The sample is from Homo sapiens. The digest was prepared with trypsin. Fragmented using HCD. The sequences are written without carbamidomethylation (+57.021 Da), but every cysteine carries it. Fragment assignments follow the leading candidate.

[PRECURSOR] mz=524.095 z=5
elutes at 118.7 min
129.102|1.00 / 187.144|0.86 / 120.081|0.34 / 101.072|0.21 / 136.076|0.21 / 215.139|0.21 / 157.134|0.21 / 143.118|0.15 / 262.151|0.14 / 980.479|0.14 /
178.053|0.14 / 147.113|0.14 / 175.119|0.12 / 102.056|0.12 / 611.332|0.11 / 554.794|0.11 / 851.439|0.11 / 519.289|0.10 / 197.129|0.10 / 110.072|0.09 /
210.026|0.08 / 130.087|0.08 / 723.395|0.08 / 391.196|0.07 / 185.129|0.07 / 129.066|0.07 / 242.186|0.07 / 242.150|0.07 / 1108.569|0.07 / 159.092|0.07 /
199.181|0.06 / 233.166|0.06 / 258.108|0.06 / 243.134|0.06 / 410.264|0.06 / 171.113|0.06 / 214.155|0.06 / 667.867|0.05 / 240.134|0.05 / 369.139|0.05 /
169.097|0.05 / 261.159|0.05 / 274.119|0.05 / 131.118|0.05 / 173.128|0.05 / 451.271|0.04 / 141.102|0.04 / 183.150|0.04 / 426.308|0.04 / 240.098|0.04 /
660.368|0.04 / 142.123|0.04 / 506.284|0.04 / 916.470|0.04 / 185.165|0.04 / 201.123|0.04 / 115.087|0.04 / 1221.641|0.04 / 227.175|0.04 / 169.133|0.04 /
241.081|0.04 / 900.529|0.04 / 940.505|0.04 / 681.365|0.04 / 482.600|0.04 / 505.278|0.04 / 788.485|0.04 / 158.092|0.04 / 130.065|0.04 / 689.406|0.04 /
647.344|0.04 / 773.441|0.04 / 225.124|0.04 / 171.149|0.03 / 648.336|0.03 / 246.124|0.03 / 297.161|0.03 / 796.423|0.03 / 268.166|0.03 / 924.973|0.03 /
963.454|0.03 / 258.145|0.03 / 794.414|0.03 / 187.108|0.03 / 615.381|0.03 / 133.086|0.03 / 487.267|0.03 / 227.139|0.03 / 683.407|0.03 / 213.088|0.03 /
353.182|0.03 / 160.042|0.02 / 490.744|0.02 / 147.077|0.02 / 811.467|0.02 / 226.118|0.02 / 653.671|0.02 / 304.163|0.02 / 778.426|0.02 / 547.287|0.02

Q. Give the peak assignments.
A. y1 = 175.119, y2 = 262.151, y3 = 391.196, y4 = 519.289, y5 = 647.344, y6 = 794.414, y7 = 851.439, y8 = 980.479, y8^2 = 490.744, y9 = 1108.569, y9^2 = 554.794, y10 = 1221.641, y10^2 = 611.332, y11^2 = 667.867, y13^2 = 796.423, y15^2 = 924.973, b2 = 215.139, y1-17 = 158.092, y8-17 = 963.454, y12-17^2 = 723.395, y15-17^2 = 916.470, b2-18 = 197.129, b3-18 = 268.166, a2 = 187.144, internal LALK = 426.308, Imm-Q = 101.072, Imm-E = 102.056, Imm-F = 120.081

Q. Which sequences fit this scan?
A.
#1 TLALKLQEQEQLLKEGFQKESR, probability 99%

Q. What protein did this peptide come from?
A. Guanylate-binding protein 1 (GBP1, P32455), residues 549 to 570.